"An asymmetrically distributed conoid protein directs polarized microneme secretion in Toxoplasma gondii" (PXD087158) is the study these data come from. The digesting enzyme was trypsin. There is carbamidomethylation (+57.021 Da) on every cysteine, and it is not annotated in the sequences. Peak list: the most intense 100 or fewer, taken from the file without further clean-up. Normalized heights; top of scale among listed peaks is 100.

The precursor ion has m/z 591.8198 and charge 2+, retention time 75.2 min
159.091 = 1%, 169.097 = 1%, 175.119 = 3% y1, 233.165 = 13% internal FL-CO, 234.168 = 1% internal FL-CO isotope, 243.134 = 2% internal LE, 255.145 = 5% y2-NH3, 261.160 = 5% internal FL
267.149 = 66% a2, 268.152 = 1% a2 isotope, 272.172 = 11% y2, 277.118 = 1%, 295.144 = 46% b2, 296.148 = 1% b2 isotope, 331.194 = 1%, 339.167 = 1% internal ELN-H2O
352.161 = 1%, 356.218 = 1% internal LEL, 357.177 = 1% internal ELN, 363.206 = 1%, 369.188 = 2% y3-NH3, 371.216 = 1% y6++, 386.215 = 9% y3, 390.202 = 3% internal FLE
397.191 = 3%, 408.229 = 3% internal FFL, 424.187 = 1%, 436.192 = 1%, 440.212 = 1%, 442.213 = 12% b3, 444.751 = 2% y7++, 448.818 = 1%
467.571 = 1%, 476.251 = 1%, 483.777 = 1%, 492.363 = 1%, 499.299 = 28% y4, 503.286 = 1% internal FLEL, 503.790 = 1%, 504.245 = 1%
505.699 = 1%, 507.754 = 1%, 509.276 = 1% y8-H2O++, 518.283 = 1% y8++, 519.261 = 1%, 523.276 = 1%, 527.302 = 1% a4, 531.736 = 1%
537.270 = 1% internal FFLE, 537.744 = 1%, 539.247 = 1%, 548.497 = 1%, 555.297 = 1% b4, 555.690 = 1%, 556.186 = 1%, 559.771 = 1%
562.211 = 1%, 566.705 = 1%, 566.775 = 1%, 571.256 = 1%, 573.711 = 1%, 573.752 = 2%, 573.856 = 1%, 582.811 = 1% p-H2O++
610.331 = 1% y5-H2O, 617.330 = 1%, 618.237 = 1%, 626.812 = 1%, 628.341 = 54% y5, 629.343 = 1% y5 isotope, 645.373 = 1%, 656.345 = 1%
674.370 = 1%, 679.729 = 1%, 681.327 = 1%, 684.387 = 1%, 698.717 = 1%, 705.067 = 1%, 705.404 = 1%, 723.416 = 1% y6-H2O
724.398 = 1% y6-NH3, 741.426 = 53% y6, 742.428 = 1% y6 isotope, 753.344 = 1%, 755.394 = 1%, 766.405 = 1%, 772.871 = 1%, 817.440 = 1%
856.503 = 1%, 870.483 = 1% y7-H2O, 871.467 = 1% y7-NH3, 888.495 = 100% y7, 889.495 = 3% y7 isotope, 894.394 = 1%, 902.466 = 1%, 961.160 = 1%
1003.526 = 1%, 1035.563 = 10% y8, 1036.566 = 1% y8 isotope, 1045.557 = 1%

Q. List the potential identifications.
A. {"FFFLELNPR": "99%"}

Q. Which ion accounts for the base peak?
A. Ion y7 is the peak at m/z 888.495: the last 7 residues (FLELNPR), charge 1+.

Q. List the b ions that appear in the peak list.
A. b2, b3 and b4.